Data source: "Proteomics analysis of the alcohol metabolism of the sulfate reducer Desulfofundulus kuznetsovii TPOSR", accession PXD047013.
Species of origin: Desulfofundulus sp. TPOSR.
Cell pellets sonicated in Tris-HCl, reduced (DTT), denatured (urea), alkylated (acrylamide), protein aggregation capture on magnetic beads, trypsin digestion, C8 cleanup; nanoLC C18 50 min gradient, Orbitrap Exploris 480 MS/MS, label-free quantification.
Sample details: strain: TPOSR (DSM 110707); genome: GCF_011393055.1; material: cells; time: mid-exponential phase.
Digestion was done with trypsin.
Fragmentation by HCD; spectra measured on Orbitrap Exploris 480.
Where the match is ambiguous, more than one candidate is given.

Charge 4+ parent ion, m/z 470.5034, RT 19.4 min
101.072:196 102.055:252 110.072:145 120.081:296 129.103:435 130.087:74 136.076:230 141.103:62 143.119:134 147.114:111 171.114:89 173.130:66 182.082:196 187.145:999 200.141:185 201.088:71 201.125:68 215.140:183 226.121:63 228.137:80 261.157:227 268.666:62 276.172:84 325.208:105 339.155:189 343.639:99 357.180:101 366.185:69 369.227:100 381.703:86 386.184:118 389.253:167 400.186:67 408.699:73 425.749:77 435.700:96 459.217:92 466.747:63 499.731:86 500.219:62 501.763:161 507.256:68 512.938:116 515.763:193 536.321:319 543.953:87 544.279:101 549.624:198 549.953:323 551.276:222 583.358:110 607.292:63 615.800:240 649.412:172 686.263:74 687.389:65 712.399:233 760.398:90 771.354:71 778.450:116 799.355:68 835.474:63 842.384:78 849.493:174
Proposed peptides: {"TLQHNHEGLAELFKNK": "confident, 99%"}
Modifications: none | Calculated monoisotopic mass: 1877.9748 Da | Backbone bonds with an ion: 11 of 15 | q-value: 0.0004 | Measured neutral mass: 1877.984 Da | Specificity: one end was not made by the enzyme | Order taken from the database: T1-L2, H4-H6, E7-G8
Peak annotations:
* 147.114 = y1
* 261.157 = y2
* 389.253 = y3
* 536.321 = y4
* 268.666 = y4++
* 649.412 = y5
* 325.208 = y5++
* 778.450 = y6
* 849.493 = y7
* 512.938 = y13+++
* 215.140 = b2
* 366.185 = b6++
* 459.217 = b8++
* 515.763 = b9++
* 551.276 = b10++
* 615.800 = b11++
* 129.103 = y1-H2O
* 130.087 = y1-NH3
* 760.398 = y13-NH3++
* 357.180 = b6-H2O++
* 607.292 = b11-NH3++
* 187.145 = a2
* 143.119 = internal GL-CO
* 171.114 = internal GL
* 201.088 = internal AE
* 276.172 = internal FK
* 101.072 = imm. Q
* 102.055 = imm. E
* 110.072 = imm. H
* 120.081 = imm. F